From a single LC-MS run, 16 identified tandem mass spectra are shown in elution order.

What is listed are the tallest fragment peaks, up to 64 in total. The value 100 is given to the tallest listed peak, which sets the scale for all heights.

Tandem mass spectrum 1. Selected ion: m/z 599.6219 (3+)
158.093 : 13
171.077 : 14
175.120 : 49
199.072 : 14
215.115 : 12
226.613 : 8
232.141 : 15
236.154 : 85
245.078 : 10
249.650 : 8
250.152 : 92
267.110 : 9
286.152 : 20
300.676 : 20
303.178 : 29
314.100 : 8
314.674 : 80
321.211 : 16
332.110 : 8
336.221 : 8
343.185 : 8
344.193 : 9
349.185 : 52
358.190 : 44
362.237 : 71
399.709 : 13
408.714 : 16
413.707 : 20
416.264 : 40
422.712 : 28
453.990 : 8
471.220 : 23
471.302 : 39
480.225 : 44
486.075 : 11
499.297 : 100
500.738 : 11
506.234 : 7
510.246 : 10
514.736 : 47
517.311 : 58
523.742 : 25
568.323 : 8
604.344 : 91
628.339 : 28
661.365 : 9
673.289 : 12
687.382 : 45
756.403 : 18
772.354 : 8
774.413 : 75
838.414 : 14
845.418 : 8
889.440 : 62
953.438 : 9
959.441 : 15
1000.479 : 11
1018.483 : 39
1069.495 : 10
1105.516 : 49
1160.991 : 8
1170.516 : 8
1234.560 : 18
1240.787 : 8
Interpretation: [+304.2071]-GHESEDSM[+15.9949]STLAGR - 0.99
Peak annotations:
* 499.297 = b2
* 250.152 = b2(2+)
* 604.344 = y6
* 314.674 = b3(2+)
* 774.413 = y8-64
* 362.237 = b1
* 889.440 = y9-64
* 517.311 = y5
* 349.185 = b4-18(2+)
* 175.120 = y1
* 1105.516 = y11-64
* 514.736 = b7-18(2+)
* 687.382 = y7-64
* 358.190 = b4(2+)
* 480.225 = b6(2+)
* 416.264 = y4
* 1018.483 = y10-64
* 471.302 = a2
* 303.178 = y3
* 422.712 = b5(2+)
* 628.339 = b3
* 523.742 = b7(2+)
* 471.220 = b6-18(2+)
* 413.707 = b5-18(2+)
* 286.152 = y3-17
* 1234.560 = y12-64
* 959.441 = b6
* 232.141 = y2
* 838.414 = y8
* 158.093 = y1-17
* 215.115 = y2-17
* 245.078 = int. ED
* 953.438 = y9
* 267.110 = int. HE
* 314.100 = int. SED-18
* 332.110 = int. SED

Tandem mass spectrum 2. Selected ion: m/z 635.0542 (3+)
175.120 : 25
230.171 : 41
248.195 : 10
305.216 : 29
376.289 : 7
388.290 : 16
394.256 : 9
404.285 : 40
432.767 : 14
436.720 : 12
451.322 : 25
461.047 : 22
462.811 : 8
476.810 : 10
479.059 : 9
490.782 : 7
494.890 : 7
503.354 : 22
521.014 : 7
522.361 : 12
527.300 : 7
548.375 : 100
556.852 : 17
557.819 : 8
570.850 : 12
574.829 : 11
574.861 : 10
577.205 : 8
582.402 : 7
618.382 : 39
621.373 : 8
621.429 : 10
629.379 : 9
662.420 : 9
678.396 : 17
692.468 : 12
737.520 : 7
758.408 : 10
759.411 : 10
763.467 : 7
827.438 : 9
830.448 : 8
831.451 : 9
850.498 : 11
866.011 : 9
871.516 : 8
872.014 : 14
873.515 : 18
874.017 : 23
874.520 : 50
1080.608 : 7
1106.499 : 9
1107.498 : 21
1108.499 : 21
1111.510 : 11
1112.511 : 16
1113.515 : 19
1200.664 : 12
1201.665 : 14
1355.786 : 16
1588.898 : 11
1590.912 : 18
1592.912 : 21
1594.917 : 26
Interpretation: [+304.2071]-K[+304.2071]SQTSTNPK[+304.2071] - 0.99
Peak annotations:
* 548.375 = y2
* 305.216 = intact tag
* 451.322 = y1
* 678.396 = b7(2+)
* 1355.786 = b7
* 570.850 = b5(2+)
* 850.498 = y5
* 476.810 = b3(2+)
* 662.420 = y3
* 629.379 = parent-17(3+)
* 621.373 = b6(2+)
* 737.520 = b1
* 763.467 = y4

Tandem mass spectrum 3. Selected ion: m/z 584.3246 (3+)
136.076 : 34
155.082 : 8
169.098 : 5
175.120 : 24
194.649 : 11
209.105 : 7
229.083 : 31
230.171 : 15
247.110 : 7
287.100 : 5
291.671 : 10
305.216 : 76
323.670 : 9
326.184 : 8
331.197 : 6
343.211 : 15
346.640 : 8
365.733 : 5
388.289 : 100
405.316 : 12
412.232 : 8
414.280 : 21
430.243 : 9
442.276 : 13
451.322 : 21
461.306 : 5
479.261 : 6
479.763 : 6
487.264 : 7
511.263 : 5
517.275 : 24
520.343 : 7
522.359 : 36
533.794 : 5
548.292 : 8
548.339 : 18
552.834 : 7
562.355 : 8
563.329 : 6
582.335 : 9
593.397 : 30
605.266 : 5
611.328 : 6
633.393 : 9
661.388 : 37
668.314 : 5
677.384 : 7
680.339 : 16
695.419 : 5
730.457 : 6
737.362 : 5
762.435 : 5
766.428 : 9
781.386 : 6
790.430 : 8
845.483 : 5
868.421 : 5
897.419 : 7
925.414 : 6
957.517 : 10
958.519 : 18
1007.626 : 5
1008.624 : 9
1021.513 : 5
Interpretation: [+304.2071]-HM[+15.9949]GLFDHAAK[+304.2071] - 0.99
Peak annotations:
* 305.216 = intact tag
* 522.359 = y2
* 593.397 = y3
* 414.280 = a1
* 451.322 = y1
* 442.276 = b1
* 957.517 = b6-64
* 582.335 = b3-64
* 323.670 = b3(2+)
* 730.457 = y4
* 845.483 = y5
* 365.733 = y4(2+)
* 1021.513 = b6
* 511.263 = b6(2+)
* 695.419 = b4-64

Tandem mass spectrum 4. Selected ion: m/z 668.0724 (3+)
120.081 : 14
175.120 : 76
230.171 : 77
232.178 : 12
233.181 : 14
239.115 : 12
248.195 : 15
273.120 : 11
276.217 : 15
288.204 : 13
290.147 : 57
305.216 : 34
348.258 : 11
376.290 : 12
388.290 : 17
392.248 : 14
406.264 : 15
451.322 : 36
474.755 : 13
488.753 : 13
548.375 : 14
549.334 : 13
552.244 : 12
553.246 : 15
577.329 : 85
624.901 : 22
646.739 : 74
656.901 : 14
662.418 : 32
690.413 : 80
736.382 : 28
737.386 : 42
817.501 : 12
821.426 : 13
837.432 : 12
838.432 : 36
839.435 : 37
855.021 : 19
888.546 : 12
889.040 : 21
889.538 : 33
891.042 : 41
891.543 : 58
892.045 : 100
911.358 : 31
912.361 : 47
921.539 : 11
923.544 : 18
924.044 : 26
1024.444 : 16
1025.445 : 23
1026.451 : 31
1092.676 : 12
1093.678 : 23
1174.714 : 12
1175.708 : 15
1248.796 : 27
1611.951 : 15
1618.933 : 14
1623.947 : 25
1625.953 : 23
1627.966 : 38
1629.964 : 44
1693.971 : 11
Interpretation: [+304.2071]-TGNLPANM[+15.9949]K[+304.2071]K[+304.2071] - 0.90
Peak annotations:
* 577.329 = b3
* 690.413 = b4
* 646.739 = parent-64(3+)
* 451.322 = y1
* 305.216 = intact tag
* 662.418 = a4
* 1248.796 = y6-64
* 624.901 = y6-64(2+)
* 406.264 = b1
* 656.901 = y6(2+)
* 549.334 = a3

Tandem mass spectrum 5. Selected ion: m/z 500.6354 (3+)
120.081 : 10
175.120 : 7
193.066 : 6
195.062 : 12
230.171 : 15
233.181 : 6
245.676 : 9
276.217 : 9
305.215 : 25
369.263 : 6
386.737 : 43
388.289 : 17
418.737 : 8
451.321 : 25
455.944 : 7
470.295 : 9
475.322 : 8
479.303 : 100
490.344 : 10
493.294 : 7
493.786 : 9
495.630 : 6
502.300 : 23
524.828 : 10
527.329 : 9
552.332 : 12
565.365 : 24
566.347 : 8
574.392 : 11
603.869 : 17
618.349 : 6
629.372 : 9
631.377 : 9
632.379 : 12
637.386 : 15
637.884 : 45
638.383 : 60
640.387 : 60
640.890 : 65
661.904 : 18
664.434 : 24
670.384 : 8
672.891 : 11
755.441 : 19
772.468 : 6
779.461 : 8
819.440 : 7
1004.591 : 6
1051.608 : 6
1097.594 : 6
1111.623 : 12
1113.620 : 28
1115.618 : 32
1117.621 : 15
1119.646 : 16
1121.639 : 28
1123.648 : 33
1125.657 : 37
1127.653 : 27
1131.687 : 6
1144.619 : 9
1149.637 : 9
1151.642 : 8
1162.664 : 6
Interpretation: [+304.2071]-M[+15.9949]RLDVNK[+304.2071] - 0.90
Peak annotations:
* 479.303 = parent-64(3+)
* 451.321 = y1
* 305.215 = intact tag
* 664.434 = y3
* 565.365 = y2
* 524.828 = y6(2+)
* 418.737 = b4(2+)
* 779.461 = y4
* 819.440 = b4-17
* 772.468 = b4-64

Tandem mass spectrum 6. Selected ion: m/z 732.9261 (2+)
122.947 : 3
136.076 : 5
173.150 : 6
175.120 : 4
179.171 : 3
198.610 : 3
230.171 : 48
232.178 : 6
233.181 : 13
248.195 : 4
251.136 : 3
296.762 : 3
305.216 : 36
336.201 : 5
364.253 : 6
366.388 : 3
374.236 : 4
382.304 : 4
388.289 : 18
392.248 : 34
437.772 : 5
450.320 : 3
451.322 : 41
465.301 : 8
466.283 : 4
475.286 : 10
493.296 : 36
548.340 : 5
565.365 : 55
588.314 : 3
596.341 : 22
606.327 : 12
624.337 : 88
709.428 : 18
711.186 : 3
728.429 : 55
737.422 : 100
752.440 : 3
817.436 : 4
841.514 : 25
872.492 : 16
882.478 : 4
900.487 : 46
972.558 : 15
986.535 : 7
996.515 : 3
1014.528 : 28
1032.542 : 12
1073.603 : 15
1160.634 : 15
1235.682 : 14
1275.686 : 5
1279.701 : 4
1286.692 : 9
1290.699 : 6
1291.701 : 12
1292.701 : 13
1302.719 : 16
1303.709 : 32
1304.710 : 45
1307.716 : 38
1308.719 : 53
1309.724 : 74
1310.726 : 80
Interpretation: [+304.2071]-STMLYNK[+304.2071] - 0.99
Peak annotations:
* 737.422 = b4
* 624.337 = b3
* 728.429 = y3
* 565.365 = y2
* 900.487 = b5
* 451.322 = y1
* 493.296 = b2
* 305.216 = intact tag
* 392.248 = b1
* 1014.528 = b6
* 841.514 = y4
* 596.341 = a3
* 709.428 = a4
* 872.492 = a5
* 972.558 = y5
* 1073.603 = y6
* 606.327 = b3-18
* 475.286 = b2-18
* 465.301 = a2
* 986.535 = a6
* 364.253 = a1
* 548.340 = y2-17
* 136.076 = Imm-Y
* 882.478 = b5-18
* 996.515 = b6-18

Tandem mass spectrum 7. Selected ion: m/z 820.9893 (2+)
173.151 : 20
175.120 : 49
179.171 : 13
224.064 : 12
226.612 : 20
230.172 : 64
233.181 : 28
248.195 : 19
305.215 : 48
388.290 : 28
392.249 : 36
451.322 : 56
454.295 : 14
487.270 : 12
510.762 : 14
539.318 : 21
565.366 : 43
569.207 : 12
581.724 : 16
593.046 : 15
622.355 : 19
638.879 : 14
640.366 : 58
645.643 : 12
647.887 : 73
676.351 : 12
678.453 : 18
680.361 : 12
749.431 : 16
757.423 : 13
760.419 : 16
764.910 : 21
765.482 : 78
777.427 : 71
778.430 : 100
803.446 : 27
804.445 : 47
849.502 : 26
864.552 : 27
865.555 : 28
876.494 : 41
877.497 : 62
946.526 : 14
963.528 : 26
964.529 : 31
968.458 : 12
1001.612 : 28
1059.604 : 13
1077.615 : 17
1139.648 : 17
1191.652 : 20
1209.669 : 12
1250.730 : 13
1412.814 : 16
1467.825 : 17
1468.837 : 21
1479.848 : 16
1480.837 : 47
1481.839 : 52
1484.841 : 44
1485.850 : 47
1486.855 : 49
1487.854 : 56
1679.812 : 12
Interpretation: [+304.2071]-SFTHVSINK[+304.2071] - 0.99
Peak annotations:
* 765.482 = y4
* 777.427 = b4
* 640.366 = b3
* 451.322 = y1
* 305.215 = intact tag
* 565.366 = y2
* 876.494 = b5
* 392.249 = b1
* 964.529 = b6 13C
* 1001.612 = y6
* 865.555 = y5 13C
* 864.552 = y5
* 963.528 = b6
* 539.318 = b2
* 622.355 = b3-18
* 678.453 = y3
* 749.431 = a4

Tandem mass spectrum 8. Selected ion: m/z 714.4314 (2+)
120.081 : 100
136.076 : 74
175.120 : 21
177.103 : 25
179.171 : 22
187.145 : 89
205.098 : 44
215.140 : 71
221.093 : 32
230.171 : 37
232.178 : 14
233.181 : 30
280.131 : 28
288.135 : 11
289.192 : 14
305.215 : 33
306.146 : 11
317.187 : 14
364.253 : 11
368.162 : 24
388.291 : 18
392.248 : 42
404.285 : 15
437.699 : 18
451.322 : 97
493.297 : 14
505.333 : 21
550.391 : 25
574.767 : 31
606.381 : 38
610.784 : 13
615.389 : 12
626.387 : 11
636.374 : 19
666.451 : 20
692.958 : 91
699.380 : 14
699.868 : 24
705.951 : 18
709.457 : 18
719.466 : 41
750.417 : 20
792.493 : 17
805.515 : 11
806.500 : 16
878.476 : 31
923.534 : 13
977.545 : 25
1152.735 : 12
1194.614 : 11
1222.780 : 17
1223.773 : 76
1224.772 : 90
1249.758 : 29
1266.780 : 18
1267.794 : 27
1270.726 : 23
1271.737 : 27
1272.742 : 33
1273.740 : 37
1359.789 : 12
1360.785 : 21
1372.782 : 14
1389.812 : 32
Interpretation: [+304.2071]-SLMNQVK[+304.2071] - 0.99
Peak annotations:
* 451.322 = y1
* 392.248 = b1
* 305.215 = intact tag
* 878.476 = b5
* 550.391 = y2
* 977.545 = b6
* 505.333 = b2
* 750.417 = b4
* 636.374 = b3
* 792.493 = y4
* 923.534 = y5
* 364.253 = a1

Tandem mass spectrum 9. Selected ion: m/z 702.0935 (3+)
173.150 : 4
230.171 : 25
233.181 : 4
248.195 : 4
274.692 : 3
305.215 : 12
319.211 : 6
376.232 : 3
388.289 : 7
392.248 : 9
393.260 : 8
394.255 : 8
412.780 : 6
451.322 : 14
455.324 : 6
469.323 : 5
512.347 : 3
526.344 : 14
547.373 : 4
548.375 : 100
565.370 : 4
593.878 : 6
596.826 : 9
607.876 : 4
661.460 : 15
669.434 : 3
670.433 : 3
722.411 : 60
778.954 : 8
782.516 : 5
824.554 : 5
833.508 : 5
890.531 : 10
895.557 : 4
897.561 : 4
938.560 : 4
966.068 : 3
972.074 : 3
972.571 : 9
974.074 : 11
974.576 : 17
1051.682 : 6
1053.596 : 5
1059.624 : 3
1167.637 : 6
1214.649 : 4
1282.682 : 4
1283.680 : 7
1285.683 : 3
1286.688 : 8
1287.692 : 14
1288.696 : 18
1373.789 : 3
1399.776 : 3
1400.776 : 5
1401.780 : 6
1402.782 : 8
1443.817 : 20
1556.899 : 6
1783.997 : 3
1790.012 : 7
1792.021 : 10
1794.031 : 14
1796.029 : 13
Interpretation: [+304.2071]-SK[+304.2071]INYGGDIPK[+304.2071] - 0.99
Peak annotations:
* 548.375 = y2
* 722.411 = b8(2+)
* 1443.817 = b8
* 661.460 = y3
* 451.322 = y1
* 526.344 = b4(2+)
* 305.215 = intact tag
* 890.531 = y6
* 392.248 = b1
* 778.954 = b9(2+)
* 412.780 = b2(2+)
* 1556.899 = b9
* 1167.637 = y8
* 1051.682 = b4
* 1053.596 = y7
* 824.554 = b2
* 833.508 = y5
* 469.323 = b3(2+)
* 607.876 = b5(2+)
* 274.692 = y2(2+)

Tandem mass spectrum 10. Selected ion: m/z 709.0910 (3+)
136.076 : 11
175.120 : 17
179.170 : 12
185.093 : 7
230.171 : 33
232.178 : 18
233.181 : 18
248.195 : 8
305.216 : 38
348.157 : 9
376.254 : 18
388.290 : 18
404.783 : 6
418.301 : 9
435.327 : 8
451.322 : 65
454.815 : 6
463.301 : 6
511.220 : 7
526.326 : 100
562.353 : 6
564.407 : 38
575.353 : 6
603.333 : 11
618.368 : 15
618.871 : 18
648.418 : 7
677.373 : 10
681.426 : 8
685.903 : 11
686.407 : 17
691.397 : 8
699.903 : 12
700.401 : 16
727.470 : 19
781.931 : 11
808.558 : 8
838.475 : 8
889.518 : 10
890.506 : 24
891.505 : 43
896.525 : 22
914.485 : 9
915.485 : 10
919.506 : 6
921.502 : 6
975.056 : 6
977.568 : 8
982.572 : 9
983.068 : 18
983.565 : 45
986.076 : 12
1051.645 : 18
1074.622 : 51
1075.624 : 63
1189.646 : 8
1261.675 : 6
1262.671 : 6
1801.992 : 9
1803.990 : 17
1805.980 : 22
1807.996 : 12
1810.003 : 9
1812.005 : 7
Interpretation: [+304.2071]-AK[+304.2071]QDPSYYLK[+304.2071] - 0.99
Peak annotations:
* 526.326 = b4(2+)
* 451.322 = y1
* 1075.624 = y6 13C
* 1074.622 = y6
* 305.216 = intact tag
* 564.407 = y2
* 727.470 = y3
* 618.871 = b6(2+) 13C
* 376.254 = b1
* 1051.645 = b4
* 700.401 = b7(2+) 13C
* 618.368 = b6(2+)
* 699.903 = b7(2+)
* 136.076 = Imm-Y
* 348.157 = int. PSY
* 1189.646 = y7
* 977.568 = y5
* 808.558 = b2
* 511.220 = int. PSYY
* 404.783 = b2(2+)

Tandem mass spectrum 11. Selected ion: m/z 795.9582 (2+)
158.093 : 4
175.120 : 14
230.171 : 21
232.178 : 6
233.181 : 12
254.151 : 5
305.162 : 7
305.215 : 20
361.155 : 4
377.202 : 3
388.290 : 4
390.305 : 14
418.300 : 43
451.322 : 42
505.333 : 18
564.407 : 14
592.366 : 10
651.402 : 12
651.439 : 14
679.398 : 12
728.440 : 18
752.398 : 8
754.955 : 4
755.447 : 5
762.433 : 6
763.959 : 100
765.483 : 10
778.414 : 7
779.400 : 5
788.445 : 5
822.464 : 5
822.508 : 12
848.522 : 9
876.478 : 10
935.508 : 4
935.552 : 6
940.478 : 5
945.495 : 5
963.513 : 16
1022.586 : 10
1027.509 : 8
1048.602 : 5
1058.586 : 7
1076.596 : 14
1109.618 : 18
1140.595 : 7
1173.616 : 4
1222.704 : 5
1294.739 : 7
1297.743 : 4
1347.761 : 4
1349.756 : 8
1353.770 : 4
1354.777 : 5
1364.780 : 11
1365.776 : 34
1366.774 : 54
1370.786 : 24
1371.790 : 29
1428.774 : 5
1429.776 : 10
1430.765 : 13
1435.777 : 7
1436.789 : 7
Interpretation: [+304.2071]-LSSSM[+15.9949]NSIK[+304.2071] - 0.99
Peak annotations:
* 763.959 = parent-64(2+)
* 418.300 = b1
* 451.322 = y1
* 305.215 = intact tag
* 1109.618 = y8-64
* 505.333 = b2
* 963.513 = b7-64
* 564.407 = y2
* 390.305 = a1
* 651.439 = y3
* 1076.596 = b8-64
* 679.398 = b4
* 651.402 = a4
* 765.483 = y4
* 876.478 = b6-64
* 592.366 = b3
* 1022.586 = y7-64
* 848.522 = y5-64
* 1027.509 = b7
* 1140.595 = b8
* 762.433 = b5-64
* 935.552 = y6-64
* 940.478 = b6
* 1173.616 = y8

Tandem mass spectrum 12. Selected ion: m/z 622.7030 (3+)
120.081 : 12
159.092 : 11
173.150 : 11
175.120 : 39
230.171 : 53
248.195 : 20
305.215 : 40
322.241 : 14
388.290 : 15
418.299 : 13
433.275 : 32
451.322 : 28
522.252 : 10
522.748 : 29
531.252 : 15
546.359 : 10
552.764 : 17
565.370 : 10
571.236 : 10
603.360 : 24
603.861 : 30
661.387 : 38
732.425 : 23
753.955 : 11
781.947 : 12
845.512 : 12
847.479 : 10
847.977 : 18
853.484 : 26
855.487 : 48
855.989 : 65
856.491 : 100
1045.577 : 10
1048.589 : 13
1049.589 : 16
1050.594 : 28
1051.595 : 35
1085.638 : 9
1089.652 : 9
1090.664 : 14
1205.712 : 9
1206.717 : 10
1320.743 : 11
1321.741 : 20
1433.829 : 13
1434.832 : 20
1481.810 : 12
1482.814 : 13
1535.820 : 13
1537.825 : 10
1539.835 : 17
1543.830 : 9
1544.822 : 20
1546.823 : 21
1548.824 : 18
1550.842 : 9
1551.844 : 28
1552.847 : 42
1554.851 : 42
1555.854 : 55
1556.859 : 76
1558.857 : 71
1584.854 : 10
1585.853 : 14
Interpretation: [+304.2071]-QLDALNK[+304.2071]NWR - 0.90
Peak annotations:
* 305.215 = intact tag
* 175.120 = y1
* 661.387 = b3
* 433.275 = b1
* 603.861 = y7(2+) 13C
* 603.360 = y7(2+)
* 732.425 = b4
* 1434.832 = y9 13C
* 1433.829 = y9
* 845.512 = b5
* 159.092 = Imm-W
* 1320.743 = y8
* 1206.717 = y7 13C
* 546.359 = b2
* 1205.712 = y7

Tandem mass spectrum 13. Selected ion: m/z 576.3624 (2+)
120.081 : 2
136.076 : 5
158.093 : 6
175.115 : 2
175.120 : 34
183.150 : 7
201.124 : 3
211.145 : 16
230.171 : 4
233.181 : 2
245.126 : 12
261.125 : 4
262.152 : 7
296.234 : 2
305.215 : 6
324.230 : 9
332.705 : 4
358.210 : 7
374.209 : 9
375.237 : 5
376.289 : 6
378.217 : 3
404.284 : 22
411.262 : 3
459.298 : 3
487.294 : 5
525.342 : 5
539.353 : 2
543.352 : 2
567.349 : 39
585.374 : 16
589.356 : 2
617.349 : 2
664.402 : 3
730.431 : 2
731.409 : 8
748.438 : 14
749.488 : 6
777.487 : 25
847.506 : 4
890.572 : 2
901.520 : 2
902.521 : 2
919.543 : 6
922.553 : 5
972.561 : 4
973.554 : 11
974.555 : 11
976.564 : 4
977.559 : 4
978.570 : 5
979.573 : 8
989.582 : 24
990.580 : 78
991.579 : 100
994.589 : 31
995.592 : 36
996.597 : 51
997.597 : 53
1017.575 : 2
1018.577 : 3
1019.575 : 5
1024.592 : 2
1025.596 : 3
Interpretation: [+304.2071]-VYPLISR - 0.99
Peak annotations:
* 567.349 = b2
* 175.120 = y1
* 777.487 = b4
* 404.284 = b1
* 585.374 = y5
* 748.438 = y6
* 245.126 = y2-17
* 324.230 = int. PLI
* 374.209 = int. YPL
* 731.409 = y6-17
* 262.152 = y2
* 358.210 = y3-17
* 305.215 = intact tag
* 749.488 = a4
* 158.093 = y1-17
* 376.289 = a1
* 487.294 = int. YPLI
* 136.076 = Imm-Y
* 375.237 = y3
* 411.262 = int. PLIS
* 664.402 = b3
* 730.431 = y6-18
* 890.572 = b5
* 539.353 = a2

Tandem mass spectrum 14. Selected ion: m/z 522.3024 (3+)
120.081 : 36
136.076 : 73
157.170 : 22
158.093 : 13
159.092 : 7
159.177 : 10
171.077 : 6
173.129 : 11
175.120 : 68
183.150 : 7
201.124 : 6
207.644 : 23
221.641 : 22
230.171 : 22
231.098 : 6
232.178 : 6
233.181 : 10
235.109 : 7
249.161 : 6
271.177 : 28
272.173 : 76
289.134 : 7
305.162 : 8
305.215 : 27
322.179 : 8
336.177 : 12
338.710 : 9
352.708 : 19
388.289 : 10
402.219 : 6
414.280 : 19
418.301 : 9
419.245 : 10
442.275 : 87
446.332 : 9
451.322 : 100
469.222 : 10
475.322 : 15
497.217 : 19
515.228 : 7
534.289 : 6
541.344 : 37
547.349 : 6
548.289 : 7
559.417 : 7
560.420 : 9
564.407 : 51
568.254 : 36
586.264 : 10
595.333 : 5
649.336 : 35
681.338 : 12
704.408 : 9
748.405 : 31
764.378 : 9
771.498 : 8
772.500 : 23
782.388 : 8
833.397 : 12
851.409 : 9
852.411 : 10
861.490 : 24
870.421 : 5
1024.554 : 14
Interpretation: [+304.2071]-HVYLVTELMR - 0.99
Peak annotations:
* 442.275 = b1
* 136.076 = Imm-Y
* 175.120 = y1
* 541.344 = b2
* 649.336 = y5
* 748.405 = y6
* 271.177 = b2(2+)
* 305.215 = intact tag
* 861.490 = y7
* 221.641 = b1(2+)
* 414.280 = a1
* 352.708 = b3(2+)
* 1024.554 = y8
* 158.093 = y1-17
* 173.129 = int. VT-28
* 419.245 = y3
* 704.408 = b3
* 289.134 = y2-17
* 548.289 = y4
* 201.124 = int. VT
* 231.098 = int. TE
* 402.219 = y3-17

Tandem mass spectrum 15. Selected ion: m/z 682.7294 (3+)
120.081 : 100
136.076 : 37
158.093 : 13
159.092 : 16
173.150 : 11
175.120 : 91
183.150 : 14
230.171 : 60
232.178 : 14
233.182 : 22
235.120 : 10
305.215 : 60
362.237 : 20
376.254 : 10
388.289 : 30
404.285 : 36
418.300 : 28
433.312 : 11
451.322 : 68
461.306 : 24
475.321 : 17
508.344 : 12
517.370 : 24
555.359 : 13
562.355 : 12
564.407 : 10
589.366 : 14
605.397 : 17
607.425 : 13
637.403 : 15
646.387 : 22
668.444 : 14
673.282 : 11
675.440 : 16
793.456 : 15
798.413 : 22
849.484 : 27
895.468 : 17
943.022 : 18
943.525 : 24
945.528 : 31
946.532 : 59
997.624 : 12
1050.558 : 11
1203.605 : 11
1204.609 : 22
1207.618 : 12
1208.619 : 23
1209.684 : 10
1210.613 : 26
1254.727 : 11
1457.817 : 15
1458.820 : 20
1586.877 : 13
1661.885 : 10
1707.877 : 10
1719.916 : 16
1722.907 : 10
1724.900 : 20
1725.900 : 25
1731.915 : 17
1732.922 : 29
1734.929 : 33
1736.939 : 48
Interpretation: [+304.2071]-GVQGFQEFLEK[+304.2071]R - 0.99
Peak annotations:
* 120.081 = Imm-F
* 175.120 = y1
* 305.215 = intact tag
* 461.306 = b2
* 646.387 = b4
* 1458.820 = y9 13C
* 362.237 = b1
* 675.440 = int. LEK[+304.2071]
* 793.456 = b5
* 1457.817 = y9
* 589.366 = b3
* 158.093 = y1-17
* 607.425 = y2
* 1050.558 = b7
* 433.312 = a2

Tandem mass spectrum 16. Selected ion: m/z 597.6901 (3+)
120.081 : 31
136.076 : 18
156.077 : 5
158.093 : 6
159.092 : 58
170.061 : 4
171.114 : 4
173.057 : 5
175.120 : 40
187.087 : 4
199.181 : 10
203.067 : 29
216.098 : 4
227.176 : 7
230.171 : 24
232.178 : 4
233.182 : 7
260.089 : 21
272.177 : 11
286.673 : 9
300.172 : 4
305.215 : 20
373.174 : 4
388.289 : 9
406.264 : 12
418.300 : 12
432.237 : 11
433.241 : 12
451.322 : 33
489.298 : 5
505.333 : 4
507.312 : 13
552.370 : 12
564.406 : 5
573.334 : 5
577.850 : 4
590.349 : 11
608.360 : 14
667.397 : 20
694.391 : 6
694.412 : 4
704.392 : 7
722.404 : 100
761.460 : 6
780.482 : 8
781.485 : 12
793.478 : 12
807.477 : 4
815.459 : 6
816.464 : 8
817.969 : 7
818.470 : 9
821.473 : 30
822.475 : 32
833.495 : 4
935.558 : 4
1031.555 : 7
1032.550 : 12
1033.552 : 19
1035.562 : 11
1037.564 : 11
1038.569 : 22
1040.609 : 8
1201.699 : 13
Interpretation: [+304.2071]-REPPSLLGYLSVR - 0.90
Peak annotations:
* 175.120 = y1
* 305.215 = intact tag
* 136.076 = Imm-Y
* 1201.699 = y11
* 694.391 = y6
* 158.093 = y1-17
* 573.334 = b2-17
* 577.850 = b8(2+)
* 807.477 = y7

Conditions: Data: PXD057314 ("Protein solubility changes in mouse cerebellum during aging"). The material is from Mus musculus. The study examines how protein solubility in mouse cerebellum changes with age, profiling soluble and insoluble (insolubilome) tissue fractions. Samples were pooled in one 18-plex TMT set, and each run is one basic pH reverse phase fraction of that pooled mix. Sample conditions: run type: fraction series; material: cerebellum; fraction: 20. Digestion was done with trypsin. Data were collected with HCD fragmentation on Orbitrap Exploris 480.